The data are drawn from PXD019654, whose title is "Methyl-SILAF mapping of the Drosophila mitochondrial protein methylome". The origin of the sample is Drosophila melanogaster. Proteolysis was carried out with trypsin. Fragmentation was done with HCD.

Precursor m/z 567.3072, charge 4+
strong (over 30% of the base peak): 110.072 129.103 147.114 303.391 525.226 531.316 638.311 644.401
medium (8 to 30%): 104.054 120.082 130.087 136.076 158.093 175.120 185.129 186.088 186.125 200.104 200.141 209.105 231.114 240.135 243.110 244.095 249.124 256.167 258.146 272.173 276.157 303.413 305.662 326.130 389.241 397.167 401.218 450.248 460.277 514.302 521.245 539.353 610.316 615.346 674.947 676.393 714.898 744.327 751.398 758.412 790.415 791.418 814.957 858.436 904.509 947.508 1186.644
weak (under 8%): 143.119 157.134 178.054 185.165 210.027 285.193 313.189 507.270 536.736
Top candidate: MGHAGAIISGGKGGANDKIAALEK
Chance of being right: 99%
Modified residues: none
Molecular formula: C96H164N30O31S
Calculated mass: 2265.1899 Da
Precursor error: +4.3 ppm
Intensity explained: 66%
Bonds covered: 13 of 23
Order taken from the database: M1-H3, G5-A6, G10-K12, G13-K18
Ion assignments: y1 147.114, y2 276.157, y3 389.241, y4 460.277, y5 531.316, y6 644.401, y12 1186.644, y15++ 714.898, y16++ 758.412, y17++ 814.957, b3 326.130, b4 397.167, b6 525.226, b7 638.311, b8 751.398, y1-H2O 129.103, y1-NH3 130.087, y2-H2O 258.146, a7 610.316, int(AI-CO) 157.134, int(AN-CO) 158.093, int(AI) 185.129, int(AN) 186.088, int(GK) 186.125, int(AGA) 200.104, int(HA) 209.105, int(GAN) 243.110, int(IAA) 256.167, int(AGAI) 313.189, imm(M) 104.054, imm(H) 110.072